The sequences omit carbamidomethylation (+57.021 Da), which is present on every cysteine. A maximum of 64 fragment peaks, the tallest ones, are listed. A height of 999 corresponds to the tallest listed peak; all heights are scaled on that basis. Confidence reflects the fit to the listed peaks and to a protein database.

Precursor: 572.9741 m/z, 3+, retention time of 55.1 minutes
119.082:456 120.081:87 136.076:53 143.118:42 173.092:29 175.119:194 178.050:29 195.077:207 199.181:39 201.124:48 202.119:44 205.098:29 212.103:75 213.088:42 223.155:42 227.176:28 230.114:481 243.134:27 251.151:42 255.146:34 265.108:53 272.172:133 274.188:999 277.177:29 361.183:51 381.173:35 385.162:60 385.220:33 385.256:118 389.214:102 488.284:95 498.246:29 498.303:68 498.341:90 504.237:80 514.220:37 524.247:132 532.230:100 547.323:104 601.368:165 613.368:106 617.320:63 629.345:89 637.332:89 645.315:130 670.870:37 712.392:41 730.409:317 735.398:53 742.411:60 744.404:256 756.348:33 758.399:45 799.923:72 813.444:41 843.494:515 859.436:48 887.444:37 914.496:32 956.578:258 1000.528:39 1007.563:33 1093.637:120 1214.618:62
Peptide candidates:
  TQFGW(+3.99)HIIELVDVR - 0.90
Modifications: oxidation to kynurenine on W5; Formula: C79H121N21O22; Monoisotopic mass: 1715.8995 Da; Mass error: +0.6 ppm; Bond coverage: 11 of 13; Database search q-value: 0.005; Organism: Cupriavidus necator; Residues whose order the peaks leave open: T1-Q2, G4-W5
Fragment matches: y2+ (274.188) | y7+ (843.494) | b2+ (230.114) | y6+ (730.409) | y8+ (956.578) | y12++ (744.404) | y1+ (175.119) | y5+ (601.368) | y9+ (1093.637) | y9++ (547.323) | y3+ (389.214) | int(FGW(+3.99)H) (532.230) | y4+ (488.284) | Imm-F (120.081) | b2-H2O+ (212.103) | y13-NH3++ (799.923) | int(GW(+3.99)H) (385.162) | y12-H2O++ (735.398) | a2+ (202.119) | int(HI) (251.151) | b2-NH3+ (213.088) | int(HI-CO) (223.155) | y6-H2O+ (712.392) | int(II-CO) (199.181) | y11++ (670.870) | b6++ (381.173) | int(GW(+3.99)HI) (498.246) | int(FG) (205.098) | int(II) (227.176) | int(IE) (243.134)

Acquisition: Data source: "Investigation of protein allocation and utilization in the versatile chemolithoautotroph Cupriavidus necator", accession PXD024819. The sample comes from Cupriavidus necator H16. Cleavage enzyme: trypsin. Instrument: Q Exactive HF (fragmentation by HCD).